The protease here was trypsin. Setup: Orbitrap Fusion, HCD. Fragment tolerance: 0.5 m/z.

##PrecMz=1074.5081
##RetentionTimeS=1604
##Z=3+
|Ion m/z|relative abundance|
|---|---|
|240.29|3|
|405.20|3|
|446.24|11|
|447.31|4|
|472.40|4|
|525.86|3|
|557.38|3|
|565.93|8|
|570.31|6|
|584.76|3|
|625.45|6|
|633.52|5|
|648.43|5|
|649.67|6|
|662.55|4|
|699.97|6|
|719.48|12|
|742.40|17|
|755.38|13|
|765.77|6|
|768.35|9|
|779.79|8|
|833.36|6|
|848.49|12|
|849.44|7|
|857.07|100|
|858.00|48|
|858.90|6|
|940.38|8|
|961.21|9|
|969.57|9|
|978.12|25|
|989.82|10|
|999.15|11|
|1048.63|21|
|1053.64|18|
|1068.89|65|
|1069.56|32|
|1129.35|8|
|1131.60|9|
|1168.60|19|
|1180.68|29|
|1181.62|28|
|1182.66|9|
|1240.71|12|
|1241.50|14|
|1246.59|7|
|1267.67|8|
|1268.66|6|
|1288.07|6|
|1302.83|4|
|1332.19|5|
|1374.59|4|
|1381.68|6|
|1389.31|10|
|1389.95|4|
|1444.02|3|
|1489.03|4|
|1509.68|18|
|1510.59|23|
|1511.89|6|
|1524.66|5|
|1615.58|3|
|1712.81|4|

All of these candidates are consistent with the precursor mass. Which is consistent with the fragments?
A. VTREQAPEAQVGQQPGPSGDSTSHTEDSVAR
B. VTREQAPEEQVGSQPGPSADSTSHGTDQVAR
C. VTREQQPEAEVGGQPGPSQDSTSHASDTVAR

Best fit: C
Matched fragment ions of the b and y series: 5 for A, 8 for B and 25 for C.

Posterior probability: 99%
Fragment ions: 857.07 y17++; 1068.89 p-H2O+++; 978.12 y20++; 1168.60 b10; 1509.68 b14; 742.40 b6; 755.38 b14++; 719.48 y7; 1240.71 y25++; 446.24 y4; 1131.60 y11; 779.79 y15++; 1267.67 b11; 1246.59 y12; 1381.68 b13; 1288.07 b25++; 1268.66 b11 M+1; 648.43 y6; 1712.81 y17; 1374.59 y13; 447.31 y4 M+1; 472.40 y9++; 584.76 b10++